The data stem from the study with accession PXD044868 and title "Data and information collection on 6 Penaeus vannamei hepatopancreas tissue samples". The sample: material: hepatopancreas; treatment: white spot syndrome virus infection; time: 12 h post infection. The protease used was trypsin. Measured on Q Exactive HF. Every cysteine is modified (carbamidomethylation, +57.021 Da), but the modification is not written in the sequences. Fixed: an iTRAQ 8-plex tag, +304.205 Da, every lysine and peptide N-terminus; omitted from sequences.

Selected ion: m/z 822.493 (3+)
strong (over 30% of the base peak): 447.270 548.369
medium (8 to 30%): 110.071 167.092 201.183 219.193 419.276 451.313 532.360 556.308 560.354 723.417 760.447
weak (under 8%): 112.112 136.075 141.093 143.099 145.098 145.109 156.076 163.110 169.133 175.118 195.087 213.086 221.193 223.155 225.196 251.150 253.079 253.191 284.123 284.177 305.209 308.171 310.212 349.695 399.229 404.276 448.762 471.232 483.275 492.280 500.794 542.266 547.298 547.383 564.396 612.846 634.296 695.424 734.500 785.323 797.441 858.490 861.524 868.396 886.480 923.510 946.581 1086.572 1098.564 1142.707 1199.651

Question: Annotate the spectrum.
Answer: y(1) +K 451.31, y(2) +L 564.40, y(4) +AV 734.50, y(6) +PD 946.58, y(8) +PV 1142.71, b(4)²⁺ 349.70, b(5) +V 797.44, b(5)²⁺ 399.23, b(6)²⁺ +V 448.76, b(7)²⁺ +S 492.28, b(8)²⁺ +Q 556.31, b(9)²⁺ +L 612.85, b(12)²⁺ +VPV 760.45, b(7)-H2O²⁺ 483.28, b(8)-H2O²⁺ 547.30, int PDA 284.12, int HAV 308.17, int LVP 310.21, imm H 110.07, intact tag 305.21

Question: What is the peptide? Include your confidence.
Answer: QGHAVVSQLVPVPDAVLK [very strong]

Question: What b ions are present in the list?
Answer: b4, b5, b6, b7, b8, b9 and b12.